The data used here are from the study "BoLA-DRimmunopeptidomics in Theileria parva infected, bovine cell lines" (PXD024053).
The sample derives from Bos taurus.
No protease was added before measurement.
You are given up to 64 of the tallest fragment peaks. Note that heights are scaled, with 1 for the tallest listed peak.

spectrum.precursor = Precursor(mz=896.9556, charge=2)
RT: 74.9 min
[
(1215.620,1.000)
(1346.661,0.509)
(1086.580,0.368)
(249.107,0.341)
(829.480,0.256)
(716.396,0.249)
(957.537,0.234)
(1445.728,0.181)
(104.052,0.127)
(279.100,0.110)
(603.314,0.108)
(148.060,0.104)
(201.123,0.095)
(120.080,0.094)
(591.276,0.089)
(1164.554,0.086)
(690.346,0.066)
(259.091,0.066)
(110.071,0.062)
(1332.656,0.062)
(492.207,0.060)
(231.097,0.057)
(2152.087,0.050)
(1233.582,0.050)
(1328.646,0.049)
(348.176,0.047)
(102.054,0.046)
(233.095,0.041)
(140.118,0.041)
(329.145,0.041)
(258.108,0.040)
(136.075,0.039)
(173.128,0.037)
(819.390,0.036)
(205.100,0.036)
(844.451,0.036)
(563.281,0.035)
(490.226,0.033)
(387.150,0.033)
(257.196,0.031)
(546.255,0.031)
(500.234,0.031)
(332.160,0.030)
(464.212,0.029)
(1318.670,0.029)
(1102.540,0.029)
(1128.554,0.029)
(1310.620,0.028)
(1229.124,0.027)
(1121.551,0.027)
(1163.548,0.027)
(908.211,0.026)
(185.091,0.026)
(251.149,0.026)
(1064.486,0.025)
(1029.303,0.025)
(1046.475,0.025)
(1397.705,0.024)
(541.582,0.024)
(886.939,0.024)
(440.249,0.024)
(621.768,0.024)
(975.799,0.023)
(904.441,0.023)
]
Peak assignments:
y1 +E: 148.060
y2 +T: 249.107
y3 +V: 348.176
b4: 440.249
b5 +Y: 603.314
b6 +I: 716.396
b7 +I: 829.480
b8 +Q: 957.537
b9 +E: 1086.580
b10 +E: 1215.620
b11 +M: 1346.661
b12 +V: 1445.728
y2-H2O: 231.097
b11-H2O: 1328.646
a11: 1318.670
int. VT-CO: 173.128
int. VT: 201.123
int. QE: 258.108
int. EE: 259.091
int. QEE: 387.150
int. PQTY: 490.226
int. IQEE: 500.234
E immonium: 102.054
M immonium: 104.052
Y immonium: 136.075
Match: LPQTYIIQEEMVVTE, high
Modified residues: none; Elemental formula: C80H129N17O27S; Calculated monoisotopic mass: 1791.8965 Da; Mass error: +0.1 ppm; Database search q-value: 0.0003; Taxon: Bos taurus
Probable co-eluting peptide: AGAEYVVESTGVFTTME, charge 2, m/z 895.91; its peaks: y2 279.100, b4 329.145, b5 492.207, b6 591.276, b7 690.346, b8 819.390, b11 1064.486, b12 1163.548, b13 1310.620